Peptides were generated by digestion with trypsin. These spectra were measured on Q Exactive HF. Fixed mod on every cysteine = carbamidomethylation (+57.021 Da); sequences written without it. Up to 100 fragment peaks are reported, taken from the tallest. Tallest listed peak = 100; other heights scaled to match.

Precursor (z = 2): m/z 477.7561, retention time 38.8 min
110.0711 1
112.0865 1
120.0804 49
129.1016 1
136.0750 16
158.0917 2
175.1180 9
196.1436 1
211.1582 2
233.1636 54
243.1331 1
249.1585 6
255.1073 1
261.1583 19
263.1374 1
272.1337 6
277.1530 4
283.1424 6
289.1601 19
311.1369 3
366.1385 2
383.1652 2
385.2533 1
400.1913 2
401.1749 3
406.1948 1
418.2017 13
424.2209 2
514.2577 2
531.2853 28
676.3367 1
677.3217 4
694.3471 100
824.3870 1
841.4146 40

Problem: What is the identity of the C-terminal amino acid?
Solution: That is arginine (R).

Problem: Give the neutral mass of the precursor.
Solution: It comes to 953.498 Da, via (m/z − 1.00728) × 2.

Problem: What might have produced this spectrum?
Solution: IFYLENR (confidence 99%)

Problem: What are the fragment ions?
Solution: 175.1180 -> y1+; 289.1601 -> y2+; 418.2017 -> y3+; 531.2853 -> y4+; 694.3471 -> y5+; 841.4146 -> y6+; 261.1583 -> b2+; 424.2209 -> b3+; 158.0917 -> y1-NH3+; 272.1337 -> y2-NH3+; 400.1913 -> y3-H2O+; 401.1749 -> y3-NH3+; 514.2577 -> y4-NH3+; 676.3367 -> y5-H2O+; 677.3217 -> y5-NH3+; 824.3870 -> y6-NH3+; 233.1636 -> a2+; 243.1331 -> int. LE; 249.1585 -> int. YL-CO; 277.1530 -> int. YL; 283.1424 -> int. FY-CO; 311.1369 -> int. FY; 406.1948 -> int. YLE; 112.0865 -> Imm-R-NH3; 120.0804 -> Imm-F; 136.0750 -> Imm-Y

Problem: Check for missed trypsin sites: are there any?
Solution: Zero.

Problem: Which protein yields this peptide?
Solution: Major antigen-like (LOC116302485, A0A6P8ILG1, Actinia tenebrosa), residues 1973 to 1979.